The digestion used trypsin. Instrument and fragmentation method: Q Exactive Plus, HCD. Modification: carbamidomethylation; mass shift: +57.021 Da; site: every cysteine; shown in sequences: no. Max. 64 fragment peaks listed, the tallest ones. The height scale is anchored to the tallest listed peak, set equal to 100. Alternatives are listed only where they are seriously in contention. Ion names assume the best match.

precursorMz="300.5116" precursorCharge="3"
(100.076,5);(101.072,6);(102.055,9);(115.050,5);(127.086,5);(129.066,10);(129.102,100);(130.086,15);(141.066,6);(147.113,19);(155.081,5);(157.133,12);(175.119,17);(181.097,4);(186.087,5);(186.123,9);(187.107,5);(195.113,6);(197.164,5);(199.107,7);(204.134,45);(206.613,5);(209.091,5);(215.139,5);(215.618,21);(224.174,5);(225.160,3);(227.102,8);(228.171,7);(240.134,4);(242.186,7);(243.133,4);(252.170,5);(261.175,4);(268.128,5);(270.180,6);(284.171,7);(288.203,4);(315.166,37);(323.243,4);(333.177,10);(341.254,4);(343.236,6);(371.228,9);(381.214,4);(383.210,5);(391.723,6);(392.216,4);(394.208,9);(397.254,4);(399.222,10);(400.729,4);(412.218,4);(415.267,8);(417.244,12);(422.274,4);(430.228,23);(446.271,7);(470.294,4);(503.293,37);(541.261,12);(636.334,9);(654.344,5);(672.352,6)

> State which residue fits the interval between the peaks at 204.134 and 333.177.
The gap equals 129.043 and corresponds to glutamate (E), which has a residue mass of 129.043.

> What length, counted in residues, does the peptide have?
Its length is 8 residues.

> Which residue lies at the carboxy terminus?
Lysine, symbol K.

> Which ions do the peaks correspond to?
| m/z | ion |
|---|---|
| 147.113 | y1 +K |
| 204.134 | y2 +G |
| 333.177 | y3 +E |
| 430.228 | y4 +P |
| 215.618 | y4^2 |
| 672.352 | y6 +LE |
| 400.729 | y7^2 +K |
| 228.171 | b2 +VK |
| 341.254 | b3 +L |
| 470.294 | b4 +E |
| 129.102 | y1-18 |
| 130.086 | y1-17 |
| 186.123 | y2-18 |
| 187.107 | y2-17 |
| 315.166 | y3-18 |
| 412.218 | y4-18 |
| 206.613 | y4-18^2 |
| 541.261 | y5-18 |
| 654.344 | y6-18 |
| 391.723 | y7-18^2 |
| 392.216 | y7-17^2 |
| 323.243 | b3-18 |
| 371.228 | internal KLE |
| 102.055 | Imm-E |

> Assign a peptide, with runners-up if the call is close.
VKLEPEGK (almost certain)

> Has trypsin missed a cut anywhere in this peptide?
1; cleavage was missed after K2.

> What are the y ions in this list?
y1, y2, y3, y4, y6 and y7.